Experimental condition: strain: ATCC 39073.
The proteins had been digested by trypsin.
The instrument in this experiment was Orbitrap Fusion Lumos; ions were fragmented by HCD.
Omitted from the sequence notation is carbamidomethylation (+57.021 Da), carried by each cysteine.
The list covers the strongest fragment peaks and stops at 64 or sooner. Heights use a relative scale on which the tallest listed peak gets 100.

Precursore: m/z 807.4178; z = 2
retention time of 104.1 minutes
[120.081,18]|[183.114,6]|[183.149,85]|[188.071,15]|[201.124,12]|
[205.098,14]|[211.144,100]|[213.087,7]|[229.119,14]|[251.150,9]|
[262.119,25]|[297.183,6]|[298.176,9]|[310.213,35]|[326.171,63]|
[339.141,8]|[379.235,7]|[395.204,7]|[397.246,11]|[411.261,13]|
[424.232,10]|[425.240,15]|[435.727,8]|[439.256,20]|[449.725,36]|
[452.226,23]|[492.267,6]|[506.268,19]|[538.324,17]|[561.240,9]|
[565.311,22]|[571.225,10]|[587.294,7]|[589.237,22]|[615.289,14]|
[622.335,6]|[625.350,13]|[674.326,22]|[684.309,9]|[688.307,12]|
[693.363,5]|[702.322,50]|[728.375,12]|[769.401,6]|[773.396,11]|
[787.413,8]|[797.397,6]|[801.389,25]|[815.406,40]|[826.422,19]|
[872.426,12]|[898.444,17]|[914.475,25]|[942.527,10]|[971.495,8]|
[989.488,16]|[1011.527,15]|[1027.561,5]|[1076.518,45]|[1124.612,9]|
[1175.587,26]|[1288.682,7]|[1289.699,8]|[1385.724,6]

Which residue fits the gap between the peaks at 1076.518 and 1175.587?
The distance between the peaks is 99.069, which fits the residue mass of valine (V), 99.068.

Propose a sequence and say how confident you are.
IDPLVSYGGSHLIGW (prob. 99%)

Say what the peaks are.
201.124: a2+
205.098: y1+
229.119: b2+
262.119: y2+
298.176: a3+
310.213: int. PLV
326.171: b3+
339.141: int. GGSH
395.204: int. GSHL
397.246: int. PLVS
411.261: a4+
425.240: int. DPLV
439.256: b4+
538.324: b5+
693.363: y13++
769.401: y7+
826.422: y8+
989.488: b10+
1076.518: y10+
1175.587: y11+
1288.682: y12+
1385.724: y13+

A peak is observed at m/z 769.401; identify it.
m/z 769.401, ion y7+, the last 7 residues (GSHLIGW), charge 1+.

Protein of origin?
5-hydroxybenzimidazole synthase BzaA (bzaA, Q2RHR4), residues 180 to 194; number of other genes with the same peptide: 2.

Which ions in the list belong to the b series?
b2, b3, b4, b5 and b10.